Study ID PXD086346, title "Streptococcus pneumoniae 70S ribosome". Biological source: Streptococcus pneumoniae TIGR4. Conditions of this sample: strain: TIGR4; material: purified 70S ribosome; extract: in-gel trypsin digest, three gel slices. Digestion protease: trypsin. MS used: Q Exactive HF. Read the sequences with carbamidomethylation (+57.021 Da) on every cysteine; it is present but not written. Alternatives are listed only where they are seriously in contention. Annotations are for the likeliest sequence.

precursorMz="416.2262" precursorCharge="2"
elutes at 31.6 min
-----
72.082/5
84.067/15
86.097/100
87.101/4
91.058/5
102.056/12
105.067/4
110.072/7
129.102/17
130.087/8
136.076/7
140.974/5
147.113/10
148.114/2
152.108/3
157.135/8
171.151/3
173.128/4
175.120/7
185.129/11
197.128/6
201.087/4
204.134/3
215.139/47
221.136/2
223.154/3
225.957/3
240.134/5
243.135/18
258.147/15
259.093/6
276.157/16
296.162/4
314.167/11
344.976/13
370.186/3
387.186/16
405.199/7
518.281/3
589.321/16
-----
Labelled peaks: immonium L/I = 86.097; immonium L/I iso1 = 87.101; immonium E = 102.056; y1-H2O = 129.102; y1-NH3 = 130.087; y1 = 147.113; int(AL-CO) = 157.135; int(AL) = 185.129; int(EA) = 201.087; a2 = 215.139; b2 = 243.135; y2-H2O = 258.147; int(EE) = 259.093; y2 = 276.157; b3-H2O = 296.162; b3 = 314.167; y3-H2O = 387.186; y3 = 405.199; y4 = 518.281; y5 = 589.321
Likeliest peptide: LEALEEK
Chance of being right: 0.99
Modified residues: none
Formula: C36H62N8O14
Monoisotopic mass: 830.4385 Da
Bond coverage: 5 of 6
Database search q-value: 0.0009
Source protein: Septation ring formation regulator EzrA (ezrA, Q97RK0)
Position in protein: 35-41
Observed mass: 830.438 Da
Residues whose order the peaks leave open: L1-E2